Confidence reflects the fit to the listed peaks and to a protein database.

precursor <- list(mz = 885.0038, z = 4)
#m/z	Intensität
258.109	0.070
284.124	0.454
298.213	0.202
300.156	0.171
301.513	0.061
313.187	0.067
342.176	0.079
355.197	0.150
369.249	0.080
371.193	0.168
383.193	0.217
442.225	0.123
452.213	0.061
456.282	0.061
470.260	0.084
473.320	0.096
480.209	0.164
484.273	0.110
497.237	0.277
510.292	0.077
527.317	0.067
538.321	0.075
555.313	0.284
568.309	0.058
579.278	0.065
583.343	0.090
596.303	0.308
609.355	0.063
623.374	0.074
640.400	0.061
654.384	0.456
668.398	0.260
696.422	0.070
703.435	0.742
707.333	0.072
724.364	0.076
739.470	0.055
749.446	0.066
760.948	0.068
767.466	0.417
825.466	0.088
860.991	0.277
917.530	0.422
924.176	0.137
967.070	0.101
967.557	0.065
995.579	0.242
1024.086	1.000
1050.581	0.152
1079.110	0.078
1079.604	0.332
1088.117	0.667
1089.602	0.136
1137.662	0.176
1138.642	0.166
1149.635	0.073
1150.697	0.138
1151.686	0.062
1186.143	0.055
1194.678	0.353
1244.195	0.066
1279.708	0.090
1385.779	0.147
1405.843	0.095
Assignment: LALAGELVPDAVNVQGGVIAEDVRPGLPLAEKLGR
ID confidence: 0.99
Alternative assignments: none close
Mods: none; Elemental formula: C157H266N44O48; Calculated mass: 3535.9726 Da; Mass error: +3.8 ppm; Matched intensity: 79%; Bonds covered: 21 of 34; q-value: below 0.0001; Protein's organism: Streptomyces peucetius; Neutral mass: 3535.986 Da
Annotated peaks:
473.320: y4
527.317: y10^2
1150.697: y11 +P
1405.843: y13 +VR
703.435: y13^2
760.948: y14^2 +D
825.466: y15^2 +E
860.991: y16^2 +A
917.530: y17^2 +I
967.070: y18^2 +V
995.579: y19^2 +G
1024.086: y20^2 +G
1088.117: y21^2 +Q
1137.662: y22^2 +V
1194.678: y23^2 +N
1244.195: y24^2 +V
1279.708: y25^2 +A
1385.779: y27^2 +PD
924.176: y27^3
298.213: b3 +LAL
369.249: b4 +A
555.313: b6 +GE
668.398: b7 +L
767.466: b8 +V
1050.581: b11 +PDA
1149.635: b12 +V
1079.110: y21-H2O^2
1079.604: y21-NH3^2
1186.143: y23-NH3^2
749.446: b8-H2O
640.400: a7
739.470: a8
258.109: internal-AGE
284.124: internal-PDA
300.156: internal-GEL
313.187: internal-VNV
342.176: internal-NVQ
371.193: internal-LAGE
383.193: internal-VPDA
497.237: internal-PDAVN
596.303: internal-PDAVNV

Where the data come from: The sample is from Streptomyces peucetius subsp. caesius. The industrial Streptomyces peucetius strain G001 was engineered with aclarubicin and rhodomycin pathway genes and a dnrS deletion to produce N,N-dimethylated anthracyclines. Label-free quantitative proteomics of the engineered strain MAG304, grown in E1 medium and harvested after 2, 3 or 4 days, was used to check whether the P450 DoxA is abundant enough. Digestion was done with trypsin. Setup: Q Exactive HF, HCD.